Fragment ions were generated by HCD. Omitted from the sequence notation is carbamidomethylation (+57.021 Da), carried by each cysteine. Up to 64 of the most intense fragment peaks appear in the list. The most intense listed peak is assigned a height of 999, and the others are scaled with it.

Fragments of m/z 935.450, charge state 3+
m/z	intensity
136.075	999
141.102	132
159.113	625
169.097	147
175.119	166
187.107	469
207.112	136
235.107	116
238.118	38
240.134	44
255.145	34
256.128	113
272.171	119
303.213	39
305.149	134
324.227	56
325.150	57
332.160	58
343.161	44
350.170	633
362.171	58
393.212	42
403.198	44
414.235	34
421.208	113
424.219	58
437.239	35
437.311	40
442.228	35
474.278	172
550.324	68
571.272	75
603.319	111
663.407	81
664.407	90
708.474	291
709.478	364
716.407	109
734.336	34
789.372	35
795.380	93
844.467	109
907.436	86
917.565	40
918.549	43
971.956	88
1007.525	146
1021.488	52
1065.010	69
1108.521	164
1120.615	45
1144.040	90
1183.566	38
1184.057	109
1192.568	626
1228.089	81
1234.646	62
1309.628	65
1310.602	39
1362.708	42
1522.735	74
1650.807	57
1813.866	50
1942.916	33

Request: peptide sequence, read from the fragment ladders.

The 3+ precursor ion, m/z 935.450, has neutral mass 2803.328 Da.

The y series goes from the C-terminus, and its starting value is water plus a proton (19.018):
y1 175.119: +156.101 = R
y2 303.213: +128.094 = K
y4 474.278: +171.065 = a gap that may be G + N (this step gives no order)
y5 603.319: +129.041 = E
y6 716.407: +113.088 = L/I
y7 844.467: +128.060 = Q
y8 1007.525: +163.058 = Y
y9 1120.615: +113.090 = L/I
y10 1234.646: +114.031 = N
y11 1362.708: +128.062 = Q
y12 1522.735: +160.027 = C(+57.02)
y13 1650.807: +128.072 = Q
y14 1813.866: +163.059 = Y
y15 1942.916: +129.050 = E
From the final y ion to the full peptide (MH+): 861.42 = an unread stretch

Beginning at a proton (1.007), read the b ions from the N-terminus:
b2 187.107: +186.100 = a gap that may be S + V (this step gives no order)
b3 350.170: +163.063 = Y
b4 421.208: +71.038 = A

The complement of y 1942.916 lies 441.22 from b 421.208: an unread stretch

Together the steps give [186.100]YA[441.22]EYQCQNLYQLE[171.065]KR, with each open stretch written as its mass. Mass does not tell L from I, so L stands for either.

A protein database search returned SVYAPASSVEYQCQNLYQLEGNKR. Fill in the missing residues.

The gap of 186.100 is SV, calculated 186.100.
The gap of 441.22 is PASSV, calculated 441.222.
The gap of 171.065 is GN, calculated 171.064.
Total: 2803.324 Da calculated, 2803.328 Da from the precursor.

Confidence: 0.99
Peak assignments: Imm-Y = 136.075, a2+ = 159.113, b2-H2O+ = 169.097, y1+ = 175.119, b2+ = 187.107, internal YA-CO = 207.112, internal YA = 235.107, internal PAS-H2O = 238.118, internal APA = 240.134, internal PAS = 256.128, y2+ = 303.213, b3-H2O+ = 332.160, internal PASS = 343.161, b3+ = 350.170, a4+ = 393.212, b4-H2O+ = 403.198, b4+ = 421.208, internal PASSV = 442.228, y4+ = 474.278, internal PASSVE = 571.272, y5+ = 603.319, y6+ = 716.407, y7+ = 844.467, y14++ = 907.436, y15++ = 971.956, y8+ = 1007.525, y16++ = 1021.488, y17++ = 1065.010, y18++ = 1108.521, y9+ = 1120.615, y19++ = 1144.040, y20-H2O++ = 1183.566, y20-NH3++ = 1184.057, y20++ = 1192.568, y21++ = 1228.089, y10+ = 1234.646, y22++ = 1309.628, y11+ = 1362.708, y12+ = 1522.735, y13+ = 1650.807, y14+ = 1813.866, y15+ = 1942.916